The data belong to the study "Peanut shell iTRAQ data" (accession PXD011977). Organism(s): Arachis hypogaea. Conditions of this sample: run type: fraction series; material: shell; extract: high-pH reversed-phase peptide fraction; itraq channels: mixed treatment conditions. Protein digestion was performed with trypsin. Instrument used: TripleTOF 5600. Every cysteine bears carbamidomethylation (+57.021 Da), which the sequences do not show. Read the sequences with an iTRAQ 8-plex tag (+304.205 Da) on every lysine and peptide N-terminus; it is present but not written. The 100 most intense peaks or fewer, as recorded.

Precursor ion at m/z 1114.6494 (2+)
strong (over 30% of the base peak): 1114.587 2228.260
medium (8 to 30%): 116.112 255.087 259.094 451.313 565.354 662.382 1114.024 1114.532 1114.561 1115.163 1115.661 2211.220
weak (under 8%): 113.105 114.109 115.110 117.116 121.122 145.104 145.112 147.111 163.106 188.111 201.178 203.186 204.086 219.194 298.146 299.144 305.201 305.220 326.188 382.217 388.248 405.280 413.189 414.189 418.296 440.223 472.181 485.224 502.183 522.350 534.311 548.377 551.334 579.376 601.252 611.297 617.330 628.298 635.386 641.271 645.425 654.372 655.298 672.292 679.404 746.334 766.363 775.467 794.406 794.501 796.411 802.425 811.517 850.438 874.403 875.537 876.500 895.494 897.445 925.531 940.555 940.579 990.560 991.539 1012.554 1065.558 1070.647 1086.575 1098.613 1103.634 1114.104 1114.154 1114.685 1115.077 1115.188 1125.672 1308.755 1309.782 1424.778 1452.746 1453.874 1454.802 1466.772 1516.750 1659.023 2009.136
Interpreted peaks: 451.31 is y1+, 565.35 is y2+, 925.53 is y5+, 1012.55 is y6+, 1125.67 is y7+, 534.31 is b2+, 662.38 is b3+, 775.47 is b4+, 876.50 is b5+, 990.56 is b6+, 1103.63 is b7+, 2228.26 is parent+, 113.11 is reporter ion, 114.11 is reporter ion, 115.11 is reporter ion, 116.11 is reporter ion, 117.12 is reporter ion, 121.12 is reporter ion
Suggested sequence: TQQITNLISNFVNK
Assignment confidence: 0.99
Mods: only the fixed ones
Formula: C85[13C]14H166N26[15N]2O29
Calculated mass: 2227.2786 Da
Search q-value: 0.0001
Residues whose order the peaks leave open: T1-Q2, N10-V12